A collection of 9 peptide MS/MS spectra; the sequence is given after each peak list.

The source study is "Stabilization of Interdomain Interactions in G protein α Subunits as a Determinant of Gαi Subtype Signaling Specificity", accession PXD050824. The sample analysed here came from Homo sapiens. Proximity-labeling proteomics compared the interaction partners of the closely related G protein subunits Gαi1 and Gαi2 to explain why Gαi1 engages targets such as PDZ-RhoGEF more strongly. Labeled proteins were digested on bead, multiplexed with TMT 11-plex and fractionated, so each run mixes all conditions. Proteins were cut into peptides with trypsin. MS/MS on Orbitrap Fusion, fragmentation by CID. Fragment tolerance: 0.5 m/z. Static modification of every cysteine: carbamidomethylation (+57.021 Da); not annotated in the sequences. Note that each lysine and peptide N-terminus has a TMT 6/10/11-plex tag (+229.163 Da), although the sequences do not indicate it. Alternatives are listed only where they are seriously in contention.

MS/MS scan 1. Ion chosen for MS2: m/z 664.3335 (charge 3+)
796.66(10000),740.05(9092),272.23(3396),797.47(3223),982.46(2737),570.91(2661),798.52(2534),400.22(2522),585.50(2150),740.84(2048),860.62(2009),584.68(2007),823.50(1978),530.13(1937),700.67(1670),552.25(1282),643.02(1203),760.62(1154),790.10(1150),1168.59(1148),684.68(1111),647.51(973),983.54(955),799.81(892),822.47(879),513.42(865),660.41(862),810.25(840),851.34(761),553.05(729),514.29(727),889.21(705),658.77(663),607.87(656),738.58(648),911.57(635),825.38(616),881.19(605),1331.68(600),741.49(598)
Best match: QSSSYEAWYFLQPR
Probability correct: 0.99
PTMs: only the fixed ones
Calculated mass: 1989.9788 Da
Intensity explained: 56%
Neutral mass: 1989.979 Da
Interpreted peaks: 272.23: y2 +PR; 400.22: y3 +Q; 513.42: y4 +L; 660.41: y5 +F; 823.50: y6 +Y; 911.57: b6; 982.46: b7 +A; 1168.59: b8 +W; 584.68: b8^2; 1331.68: b9 +Y; 740.05: b10^2 +F; 796.66: b11^2 +L; 860.62: b12^2 +Q; 851.34: b12-H2O^2; 658.77: p-H2O^3; 983.54: b7 iso1

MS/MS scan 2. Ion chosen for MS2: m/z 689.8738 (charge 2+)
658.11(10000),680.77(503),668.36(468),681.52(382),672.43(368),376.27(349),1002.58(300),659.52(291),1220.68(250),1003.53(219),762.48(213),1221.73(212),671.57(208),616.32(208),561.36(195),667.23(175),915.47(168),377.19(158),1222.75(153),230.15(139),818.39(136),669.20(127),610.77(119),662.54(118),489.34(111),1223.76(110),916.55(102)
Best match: M(ox)SPQEGQK
Probability correct: 0.90
PTMs: oxidation on M1
Calculated mass: 1377.7328 Da
Intensity explained: 10%
Neutral mass: 1377.733 Da
Interpreted peaks: 376.27: y1 +K; 1002.58: y7; 672.43: y4-H2O; 680.77: p-H2O^2

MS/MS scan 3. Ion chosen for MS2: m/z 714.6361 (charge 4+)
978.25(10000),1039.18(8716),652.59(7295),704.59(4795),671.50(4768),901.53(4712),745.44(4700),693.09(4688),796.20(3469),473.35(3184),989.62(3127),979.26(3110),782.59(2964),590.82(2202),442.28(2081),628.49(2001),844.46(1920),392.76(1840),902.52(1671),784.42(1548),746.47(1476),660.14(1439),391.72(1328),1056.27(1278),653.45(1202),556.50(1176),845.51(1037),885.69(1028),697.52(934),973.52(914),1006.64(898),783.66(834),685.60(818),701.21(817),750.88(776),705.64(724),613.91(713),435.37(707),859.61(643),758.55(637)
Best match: GDVDVSVPEVEGKLEVPDMNIR
Probability correct: 0.90
PTMs: only the fixed ones
Calculated mass: 2854.5152 Da
Intensity explained: 45%
Neutral mass: 2854.515 Da
Interpreted peaks: 745.44: y6; 844.46: y7 +V; 973.52: y8 +E; 750.88: y11^2 +GKL; 978.25: y15^2; 652.59: y15^3; 685.60: y16^3 +V; 901.53: b7; 613.91: b10^2 +PEV; 885.69: b13^2 +EGK; 1006.64: b15^2 +LE; 1056.27: b16^2 +V; 784.42: b6-H2O; 473.35: a3; 746.47: y6 iso1; 845.51: y7 iso1; 902.52: b7 iso1

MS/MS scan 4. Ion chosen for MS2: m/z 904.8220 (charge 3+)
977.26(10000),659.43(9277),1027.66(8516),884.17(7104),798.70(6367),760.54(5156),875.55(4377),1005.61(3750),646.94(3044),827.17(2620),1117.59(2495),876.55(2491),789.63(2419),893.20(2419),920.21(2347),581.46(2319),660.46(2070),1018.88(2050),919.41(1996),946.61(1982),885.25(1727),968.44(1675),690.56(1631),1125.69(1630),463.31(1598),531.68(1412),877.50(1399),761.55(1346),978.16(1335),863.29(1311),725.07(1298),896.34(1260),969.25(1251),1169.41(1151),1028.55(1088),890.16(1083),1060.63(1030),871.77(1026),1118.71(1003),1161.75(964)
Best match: KGSMISVMSSEGNADTPVSK
Probability correct: 0.99
PTMs: only the fixed ones
Calculated mass: 2711.4442 Da
Intensity explained: 77%
Neutral mass: 2711.444 Da
Interpreted peaks: 463.31: y2 +SK; 659.43: y4 +PV; 760.54: y5 +T; 875.55: y6 +D; 946.61: y7 +A; 1060.63: y8 +N; 1117.59: y9 +G; 1161.75: b7; 581.46: b7^2; 646.94: b8^2 +M; 690.56: b9^2 +S; 798.70: b11^2 +SE; 827.17: b12^2 +G; 884.17: b13^2 +N; 919.41: b14^2 +A; 977.26: b15^2 +D; 1027.66: b16^2 +T; 1125.69: b18^2 +PV; 1169.41: b19^2 +S; 725.07: b10-H2O^2; 789.63: b11-H2O^2; 660.46: y4 iso1; 761.55: y5 iso1; 876.55: y6 iso1; 1118.71: y9 iso1

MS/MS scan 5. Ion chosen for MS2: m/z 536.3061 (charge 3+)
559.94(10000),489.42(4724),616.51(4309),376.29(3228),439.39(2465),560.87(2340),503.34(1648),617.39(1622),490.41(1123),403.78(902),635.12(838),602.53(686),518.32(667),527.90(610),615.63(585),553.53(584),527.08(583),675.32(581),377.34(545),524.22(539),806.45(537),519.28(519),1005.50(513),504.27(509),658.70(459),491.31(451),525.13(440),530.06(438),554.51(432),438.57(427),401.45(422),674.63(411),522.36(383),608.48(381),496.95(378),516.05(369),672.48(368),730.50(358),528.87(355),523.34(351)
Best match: DAQMMAQILK
Probability correct: 0.99
PTMs: only the fixed ones
Calculated mass: 1605.8988 Da
Intensity explained: 68%
Neutral mass: 1605.896 Da
Interpreted peaks: 376.29: y1 +K; 489.42: y2 +L; 602.53: y3 +I; 730.50: y4 +Q; 401.45: y5^2 +A; 675.32: b4; 806.45: b5 +M; 403.78: b5^2; 439.39: b6^2 +A; 1005.50: b7 +Q; 503.34: b7^2; 559.94: b8^2 +I; 616.51: b9^2 +L; 377.34: y1 iso1; 490.41: y2 iso1

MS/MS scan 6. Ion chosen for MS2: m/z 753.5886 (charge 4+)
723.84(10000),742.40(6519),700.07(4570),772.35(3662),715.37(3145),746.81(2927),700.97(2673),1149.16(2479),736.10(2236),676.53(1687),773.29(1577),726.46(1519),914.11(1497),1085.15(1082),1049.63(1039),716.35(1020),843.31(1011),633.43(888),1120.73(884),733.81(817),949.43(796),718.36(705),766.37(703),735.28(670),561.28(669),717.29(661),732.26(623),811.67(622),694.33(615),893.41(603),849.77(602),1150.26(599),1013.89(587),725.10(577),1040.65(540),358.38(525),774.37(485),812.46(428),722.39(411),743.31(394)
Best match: RFSFCCSPEPEAEAEAAAGPGPCER
Probability correct: 0.90
PTMs: only the fixed ones
Calculated mass: 3010.3211 Da
Intensity explained: 32%
Neutral mass: 3010.325 Da
Interpreted peaks: 561.28: y4; 715.37: y6 +PG; 772.35: y7 +G; 843.31: y8 +A; 914.11: b13^2; 949.43: b14^2 +A; 1013.89: b15^2 +E; 1049.63: b16^2 +A; 1085.15: b17^2 +A; 1120.73: b18^2 +A; 1149.16: b19^2 +G; 1040.65: b16-H2O^2; 716.35: y6 iso1; 773.29: y7 iso1

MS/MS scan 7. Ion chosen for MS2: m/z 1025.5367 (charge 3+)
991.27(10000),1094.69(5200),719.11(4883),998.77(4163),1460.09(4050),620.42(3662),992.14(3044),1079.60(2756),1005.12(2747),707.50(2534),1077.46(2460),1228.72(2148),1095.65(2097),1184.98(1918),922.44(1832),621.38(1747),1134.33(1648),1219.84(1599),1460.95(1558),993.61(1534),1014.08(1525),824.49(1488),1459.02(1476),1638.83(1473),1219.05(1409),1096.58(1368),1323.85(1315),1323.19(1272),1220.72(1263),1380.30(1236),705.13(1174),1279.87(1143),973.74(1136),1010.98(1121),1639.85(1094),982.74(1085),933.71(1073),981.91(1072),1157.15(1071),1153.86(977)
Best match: SISGTSTSEKPNSMDTANTSPFK
Probability correct: 0.99
PTMs: only the fixed ones
Calculated mass: 3073.5846 Da
Intensity explained: 64%
Neutral mass: 3073.588 Da
Interpreted peaks: 620.42: y3 +PFK; 707.50: y4 +S; 922.44: y6 +NT; 993.61: y7 +A; 1094.69: y8 +T; 1638.83: y13; 998.77: y14^2 +K; 1157.15: y17^2 +TSE; 1279.87: y20^2 +GTS; 1323.19: y21^2 +S; 1079.60: b9; 719.11: b10^2 +K; 824.49: b12^2 +PN; 933.71: b14^2 +SM; 991.27: b15^2 +D; 1077.46: b17^2 +TA; 1134.33: b18^2 +N; 1184.98: b19^2 +T; 621.38: y3 iso1; 1095.65: y8 iso1; 1639.85: y13 iso1

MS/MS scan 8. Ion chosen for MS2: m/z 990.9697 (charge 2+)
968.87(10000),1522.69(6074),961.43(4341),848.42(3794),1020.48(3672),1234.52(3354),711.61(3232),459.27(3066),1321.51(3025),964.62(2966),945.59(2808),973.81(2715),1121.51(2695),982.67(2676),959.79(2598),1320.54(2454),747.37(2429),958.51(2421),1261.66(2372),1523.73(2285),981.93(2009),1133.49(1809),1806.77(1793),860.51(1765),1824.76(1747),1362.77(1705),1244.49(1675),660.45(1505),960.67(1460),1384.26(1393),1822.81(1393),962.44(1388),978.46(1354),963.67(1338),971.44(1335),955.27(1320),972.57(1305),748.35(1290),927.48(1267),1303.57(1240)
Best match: NDCTQLCLSLNEER
Probability correct: 0.99
PTMs: only the fixed ones
Calculated mass: 1979.9244 Da
Intensity explained: 52%
Neutral mass: 1979.925 Da
Interpreted peaks: 660.45: y5; 747.37: y6 +S; 860.51: y7 +L; 1020.48: y8 +C; 1133.49: y9 +L; 1261.66: y10 +Q; 1362.77: y11 +T; 1522.69: y12 +C; 459.27: b2 +ND; 848.42: b5 +CTQ; 961.43: b6 +L; 1121.51: b7 +C; 1234.52: b8 +L; 1321.51: b9 +S; 1806.77: b13; 1303.57: b9-H2O; 981.93: p-H2O^2; 748.35: y6 iso1; 962.44: b6 iso1; 1523.73: y12 iso1

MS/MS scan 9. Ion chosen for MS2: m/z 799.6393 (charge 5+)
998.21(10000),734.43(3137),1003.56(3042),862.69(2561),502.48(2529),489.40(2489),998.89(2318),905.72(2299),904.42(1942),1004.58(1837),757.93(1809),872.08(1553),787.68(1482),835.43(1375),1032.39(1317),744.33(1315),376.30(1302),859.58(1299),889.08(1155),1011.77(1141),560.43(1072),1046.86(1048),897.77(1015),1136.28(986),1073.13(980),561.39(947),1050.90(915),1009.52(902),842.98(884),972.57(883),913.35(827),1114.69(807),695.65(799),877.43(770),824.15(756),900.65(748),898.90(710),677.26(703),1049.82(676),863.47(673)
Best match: QGFDLNVPGGEIDASLKAPDVDVNIAGPDAALK
Probability correct: 0.90
PTMs: only the fixed ones
Calculated mass: 3993.1667 Da
Intensity explained: 48%
Neutral mass: 3993.160 Da
Interpreted peaks: 376.30: y1 +K; 489.40: y2 +L; 560.43: y3 +A; 900.65: y7; 862.69: y15^2; 998.21: y26^3; 677.26: b4; 904.42: b6 +LN; 1003.56: b7 +V; 502.48: b7^2; 1136.28: b18^2; 889.08: y16-H2O^2; 1004.58: b7 iso1